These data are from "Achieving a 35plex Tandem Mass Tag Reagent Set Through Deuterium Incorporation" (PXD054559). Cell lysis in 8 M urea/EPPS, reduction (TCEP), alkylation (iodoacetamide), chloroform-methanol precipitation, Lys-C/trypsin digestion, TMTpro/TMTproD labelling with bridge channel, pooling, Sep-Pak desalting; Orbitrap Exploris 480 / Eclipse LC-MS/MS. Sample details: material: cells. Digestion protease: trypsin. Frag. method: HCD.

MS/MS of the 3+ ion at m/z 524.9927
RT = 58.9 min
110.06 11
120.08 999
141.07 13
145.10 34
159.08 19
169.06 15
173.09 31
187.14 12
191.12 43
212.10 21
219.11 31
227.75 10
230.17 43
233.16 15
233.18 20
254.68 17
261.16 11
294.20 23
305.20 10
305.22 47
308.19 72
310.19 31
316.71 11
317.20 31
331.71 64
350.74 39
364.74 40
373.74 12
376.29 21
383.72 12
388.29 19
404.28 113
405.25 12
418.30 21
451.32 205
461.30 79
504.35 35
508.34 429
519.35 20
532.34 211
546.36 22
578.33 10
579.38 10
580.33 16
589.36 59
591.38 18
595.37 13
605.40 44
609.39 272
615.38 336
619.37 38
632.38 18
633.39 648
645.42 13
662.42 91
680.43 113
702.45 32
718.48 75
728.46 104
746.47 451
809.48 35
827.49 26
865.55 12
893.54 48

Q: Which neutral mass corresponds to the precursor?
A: The expression (m/z − 1.00728) × 3 evaluates to 1571.956 Da.

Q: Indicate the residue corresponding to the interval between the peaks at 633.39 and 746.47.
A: Observed 113.08, residue mass 113.08, matched to leucine or isoleucine (L/I).

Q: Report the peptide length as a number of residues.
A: The peptide is 10 residues long.

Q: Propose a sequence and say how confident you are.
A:
#1 (tmtpro)-VGATLFATGK(tmtpro) (confidence 99%)

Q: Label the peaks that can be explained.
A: 451.32 is y1 | 508.34 is y2 | 254.68 is y2^2 | 609.39 is y3 | 305.20 is y3^2 | 680.43 is y4 | 827.49 is y5 | 404.28 is b1 | 461.30 is b2 | 532.34 is b3 | 633.39 is b4 | 746.47 is b5 | 893.54 is b6 | 591.38 is y3-H2O | 662.42 is y4-H2O | 331.71 is y4-H2O^2 | 809.48 is y5-H2O | 405.25 is y5-H2O^2 | 615.38 is b4-H2O | 728.46 is b5-H2O | 376.29 is a1 | 504.35 is a3 | 605.40 is a4 | 718.48 is a5 | 865.55 is a6 | 141.07 is TG-H2O internal | 145.10 is AT-CO internal | 159.08 is TG internal | 173.09 is AT internal | 191.12 is FA-CO internal | 219.11 is FA internal | 233.16 is LF-CO internal | 261.16 is LF internal | 120.08 is imm F | 305.22 is cleaved tag

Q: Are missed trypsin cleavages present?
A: Missed sites: 0.